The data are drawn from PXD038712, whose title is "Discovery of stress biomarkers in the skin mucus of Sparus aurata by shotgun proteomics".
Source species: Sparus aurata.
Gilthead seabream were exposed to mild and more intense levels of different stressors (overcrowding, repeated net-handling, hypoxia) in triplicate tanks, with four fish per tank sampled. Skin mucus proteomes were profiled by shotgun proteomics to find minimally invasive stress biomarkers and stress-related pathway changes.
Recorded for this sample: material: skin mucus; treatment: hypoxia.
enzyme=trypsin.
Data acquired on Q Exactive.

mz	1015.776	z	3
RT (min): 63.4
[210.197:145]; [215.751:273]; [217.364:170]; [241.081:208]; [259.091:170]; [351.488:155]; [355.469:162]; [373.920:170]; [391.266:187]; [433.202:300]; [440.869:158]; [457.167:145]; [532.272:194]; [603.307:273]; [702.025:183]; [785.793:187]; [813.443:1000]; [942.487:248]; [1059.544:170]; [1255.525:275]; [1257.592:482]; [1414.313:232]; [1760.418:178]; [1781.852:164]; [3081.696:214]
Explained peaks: 813.443 [y7] | 1257.592 [y11] | 433.202 [y3] | 1255.525 [b10-NH3] | 603.307 [y5] | 942.487 [y8] | 241.081 [int EE-H2O] | 532.272 [y4] | 259.091 [int EE]
Assignment: QLQEEEEKEEEEEEGEEEPLAVEER
Est. probability: 90%
Explained intensity: 52%
Bond coverage: 6 of 24
Protein match: Trichohyalin-like (LOC115580185, A0A671TIU8)
Species: Sparus aurata
Order not fixed by the main ion series: Q1-E14, G15-E17, P19-L20, E23-R25